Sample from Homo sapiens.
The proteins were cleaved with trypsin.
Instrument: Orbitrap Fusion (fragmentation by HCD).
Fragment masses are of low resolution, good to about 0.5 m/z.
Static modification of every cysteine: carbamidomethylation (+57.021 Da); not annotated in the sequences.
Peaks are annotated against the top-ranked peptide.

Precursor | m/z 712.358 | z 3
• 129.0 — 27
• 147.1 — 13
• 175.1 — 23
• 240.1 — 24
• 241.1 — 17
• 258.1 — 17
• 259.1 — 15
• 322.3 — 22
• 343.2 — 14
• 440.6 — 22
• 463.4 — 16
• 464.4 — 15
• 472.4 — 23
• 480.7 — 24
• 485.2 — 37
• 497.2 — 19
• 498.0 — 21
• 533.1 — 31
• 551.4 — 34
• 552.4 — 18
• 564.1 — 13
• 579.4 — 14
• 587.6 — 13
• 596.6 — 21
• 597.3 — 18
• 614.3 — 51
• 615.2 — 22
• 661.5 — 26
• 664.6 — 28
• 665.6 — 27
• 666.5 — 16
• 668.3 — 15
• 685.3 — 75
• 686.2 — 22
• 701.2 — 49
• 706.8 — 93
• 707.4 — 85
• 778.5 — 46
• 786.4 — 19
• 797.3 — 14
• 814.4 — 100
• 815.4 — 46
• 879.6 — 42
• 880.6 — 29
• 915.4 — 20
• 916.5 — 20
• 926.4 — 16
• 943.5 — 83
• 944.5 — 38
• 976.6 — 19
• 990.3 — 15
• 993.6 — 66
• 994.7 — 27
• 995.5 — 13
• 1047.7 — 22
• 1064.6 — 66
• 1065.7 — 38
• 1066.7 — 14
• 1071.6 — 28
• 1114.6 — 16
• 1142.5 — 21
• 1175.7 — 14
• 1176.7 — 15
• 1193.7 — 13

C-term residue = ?
That is arginine (R).

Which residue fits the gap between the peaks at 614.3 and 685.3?
The difference is 71.0, which corresponds to alanine (A), residue mass 71.0.

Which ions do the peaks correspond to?
- 129.0: a1
- 175.1: y1
- 322.3: y2
- 343.2: b6^2
- 472.4: b8^2
- 485.2: b4
- 533.1: y9^2
- 551.4: y14^3
- 597.3: b5-NH3 or y10^2
- 614.3: b5
- 615.2: b5 isotope
- 661.5: y11^2
- 668.3: b6-NH3
- 685.3: b6
- 706.8: prec-H2O^3
- 786.4: a7
- 797.3: b7-NH3
- 814.4: b7
- 815.4: b7 isotope
- 915.4: a8
- 926.4: b8-NH3 or y16^2
- 943.5: b8
- 944.5: b8 isotope
- 990.3: y17^2
- 1064.6: y9
- 1065.7: y9 isotope
- 1071.6: b9

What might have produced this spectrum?
#1 RQAEEAEEQSNVNLSKFR 99%